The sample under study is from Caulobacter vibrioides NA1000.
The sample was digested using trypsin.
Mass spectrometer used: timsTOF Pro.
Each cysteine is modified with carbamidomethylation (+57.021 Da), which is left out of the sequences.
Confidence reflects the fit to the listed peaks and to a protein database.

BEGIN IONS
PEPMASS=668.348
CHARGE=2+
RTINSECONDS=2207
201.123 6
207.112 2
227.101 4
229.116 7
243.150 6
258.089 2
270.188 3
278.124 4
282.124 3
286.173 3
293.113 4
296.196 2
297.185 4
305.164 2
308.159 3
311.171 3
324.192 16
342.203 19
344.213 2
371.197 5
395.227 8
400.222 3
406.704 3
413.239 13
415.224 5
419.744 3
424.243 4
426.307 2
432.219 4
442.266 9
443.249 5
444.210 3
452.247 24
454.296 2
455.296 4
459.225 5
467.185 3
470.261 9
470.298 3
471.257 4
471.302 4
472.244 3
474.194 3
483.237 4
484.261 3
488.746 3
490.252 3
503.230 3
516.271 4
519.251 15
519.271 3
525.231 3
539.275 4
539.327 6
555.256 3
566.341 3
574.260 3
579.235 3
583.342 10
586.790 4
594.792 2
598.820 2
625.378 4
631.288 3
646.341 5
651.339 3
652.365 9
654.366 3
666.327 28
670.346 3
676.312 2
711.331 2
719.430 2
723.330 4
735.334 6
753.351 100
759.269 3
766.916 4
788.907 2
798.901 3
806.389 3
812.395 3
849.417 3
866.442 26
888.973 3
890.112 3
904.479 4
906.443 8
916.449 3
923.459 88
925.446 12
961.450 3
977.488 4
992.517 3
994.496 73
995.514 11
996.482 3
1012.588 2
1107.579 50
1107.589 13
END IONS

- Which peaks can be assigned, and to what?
  a2	201.123
b2	229.116
b3-H2O	324.192
b3	342.203
b4-H2O	395.227
b4	413.239
y3	432.219
a5	442.266
b5-H2O	452.247
b5	470.261
y9-H2O++	488.746
y4	519.251
b6	583.342
b7-H2O	652.365
y5	666.327
y6-H2O	735.334
y6	753.351
y7-NH3	849.417
y7	866.442
b9	904.479
y8	923.459
y9	994.496
y10	1107.579

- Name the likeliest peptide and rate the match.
  EVLAGLSFSQER (0.99)

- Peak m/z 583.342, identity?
  m/z: 583.342 | Ion: b6 | Description: the first 6 residues (EVLAGL), charge 1+

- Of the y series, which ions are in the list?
  y3, y4, y5, y6, y7, y8, y9 and y10.